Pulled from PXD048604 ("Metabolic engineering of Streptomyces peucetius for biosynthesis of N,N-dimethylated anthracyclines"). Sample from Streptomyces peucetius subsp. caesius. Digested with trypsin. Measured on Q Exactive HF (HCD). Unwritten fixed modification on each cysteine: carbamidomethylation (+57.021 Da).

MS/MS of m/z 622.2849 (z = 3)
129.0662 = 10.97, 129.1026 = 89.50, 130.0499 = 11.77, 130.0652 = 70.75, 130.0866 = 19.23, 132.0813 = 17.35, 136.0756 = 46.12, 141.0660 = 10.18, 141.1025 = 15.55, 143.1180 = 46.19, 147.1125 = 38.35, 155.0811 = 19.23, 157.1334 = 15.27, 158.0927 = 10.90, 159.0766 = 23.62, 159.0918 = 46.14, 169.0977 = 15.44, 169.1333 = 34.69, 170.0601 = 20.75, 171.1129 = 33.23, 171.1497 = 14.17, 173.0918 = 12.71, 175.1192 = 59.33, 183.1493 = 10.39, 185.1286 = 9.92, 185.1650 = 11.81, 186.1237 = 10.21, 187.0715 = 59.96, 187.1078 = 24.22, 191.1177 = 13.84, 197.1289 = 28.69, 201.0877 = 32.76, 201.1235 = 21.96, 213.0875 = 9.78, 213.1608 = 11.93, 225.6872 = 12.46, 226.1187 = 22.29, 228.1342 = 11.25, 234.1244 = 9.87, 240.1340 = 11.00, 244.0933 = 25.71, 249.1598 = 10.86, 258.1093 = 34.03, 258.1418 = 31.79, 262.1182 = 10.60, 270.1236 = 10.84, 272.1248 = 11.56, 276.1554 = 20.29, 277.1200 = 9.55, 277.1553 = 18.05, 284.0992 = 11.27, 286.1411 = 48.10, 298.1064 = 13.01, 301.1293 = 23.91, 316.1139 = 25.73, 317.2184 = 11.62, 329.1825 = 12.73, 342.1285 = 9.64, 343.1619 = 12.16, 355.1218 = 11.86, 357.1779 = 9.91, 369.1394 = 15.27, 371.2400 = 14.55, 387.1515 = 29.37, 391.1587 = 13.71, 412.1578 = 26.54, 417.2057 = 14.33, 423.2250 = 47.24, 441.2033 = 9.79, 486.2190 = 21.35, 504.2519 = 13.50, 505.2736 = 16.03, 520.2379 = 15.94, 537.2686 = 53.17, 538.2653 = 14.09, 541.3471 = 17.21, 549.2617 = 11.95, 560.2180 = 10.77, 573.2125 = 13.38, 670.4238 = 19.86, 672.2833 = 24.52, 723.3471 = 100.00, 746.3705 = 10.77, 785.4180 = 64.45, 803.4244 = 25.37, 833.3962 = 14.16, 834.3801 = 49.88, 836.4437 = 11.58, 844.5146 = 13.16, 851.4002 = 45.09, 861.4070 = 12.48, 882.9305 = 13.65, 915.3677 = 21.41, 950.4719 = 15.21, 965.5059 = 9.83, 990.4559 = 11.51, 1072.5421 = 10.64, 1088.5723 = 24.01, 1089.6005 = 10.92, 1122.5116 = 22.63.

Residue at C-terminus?
Lysine (K)

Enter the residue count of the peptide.
It has 17 residues.

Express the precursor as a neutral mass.
Evaluating 3 × (m/z − 1.00728) gives 1863.833 Da.

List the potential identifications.
VADAEGEAGDVQWNFEK (99%)

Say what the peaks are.
y(1)-H2O (129.1026) | y(1)-NH3 (130.0866) | a(2) (143.1180) | y(1) (147.1125) | Imm-W (159.0918) | b(2) (171.1129) | int. AGD (244.0933) | int. ADA (258.1093) | a(3) (258.1418) | int. GDV (272.1248) | y(2) (276.1554) | b(3) (286.1411) | int. DAE (316.1139) | a(4) (329.1825) | int. DVQ (343.1619) | b(4) (357.1779) | int. ADAE (387.1515) | int. NFE (391.1587) | y(6)-H2O(2+) (417.2057) | y(3) (423.2250) | b(5) (486.2190) | y(4)-NH3 (520.2379) | y(4) (537.2686) | b(7) (672.2833) | y(5) (723.3471) | y(6)-H2O (833.3962) | y(6)-NH3 (834.3801) | y(6) (851.4002) | b(10) (915.3677) | y(7) (950.4719) | y(9) (1122.5116)

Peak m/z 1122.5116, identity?
m/z 1122.5116 is due to y(9), that is, the last 9 residues (GDVQWNFEK), charge 1+.

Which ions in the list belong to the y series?
y1, y2, y3, y4, y5, y6, y7 and y9.

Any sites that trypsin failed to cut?
Zero missed sites.